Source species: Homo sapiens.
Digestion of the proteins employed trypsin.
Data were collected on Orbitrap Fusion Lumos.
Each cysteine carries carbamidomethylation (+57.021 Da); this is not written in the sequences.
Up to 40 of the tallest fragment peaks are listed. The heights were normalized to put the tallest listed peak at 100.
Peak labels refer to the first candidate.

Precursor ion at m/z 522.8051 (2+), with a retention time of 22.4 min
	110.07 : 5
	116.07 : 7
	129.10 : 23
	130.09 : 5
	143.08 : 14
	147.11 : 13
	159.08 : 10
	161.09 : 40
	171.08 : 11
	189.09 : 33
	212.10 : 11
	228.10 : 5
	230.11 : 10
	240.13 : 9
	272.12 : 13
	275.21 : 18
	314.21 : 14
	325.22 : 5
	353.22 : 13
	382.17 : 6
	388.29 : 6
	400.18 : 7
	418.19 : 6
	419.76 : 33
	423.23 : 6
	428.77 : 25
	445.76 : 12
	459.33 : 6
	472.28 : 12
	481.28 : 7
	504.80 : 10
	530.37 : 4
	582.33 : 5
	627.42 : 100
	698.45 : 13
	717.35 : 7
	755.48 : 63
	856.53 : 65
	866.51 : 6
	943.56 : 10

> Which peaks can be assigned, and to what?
{"147.11": "y1 +K", "275.21": "y2 +K", "388.29": "y3 +I", "459.33": "y4 +A", "530.37": "y5 +A", "627.42": "y6 +P", "314.21": "y6^2", "698.45": "y7 +A", "755.48": "y8 +G", "856.53": "y9 +T", "428.77": "y9^2", "943.56": "y10 +S", "472.28": "y10^2", "189.09": "b2 +TS", "418.19": "b5 +TGA", "129.10": "y1-18", "130.09": "y1-17", "419.76": "y9-18^2", "171.08": "b2-18", "272.12": "b3-18", "400.18": "b5-18", "161.09": "a2", "143.08": "int. AA", "159.08": "int. TG", "212.10": "int. TGA-18", "230.11": "int. TGA", "240.13": "int. APA", "353.22": "int. PAAI"}

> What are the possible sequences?
#1 TSTGAPAAIKK (prob. 99%)

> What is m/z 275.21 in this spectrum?
The peak at m/z 275.21 belongs to y2, i.e. the last 2 residues (KK), charge 1+.

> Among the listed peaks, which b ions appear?
b2 and b5.

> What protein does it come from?
Macrophage-capping protein (CAPG, P40121), residues 128 to 138.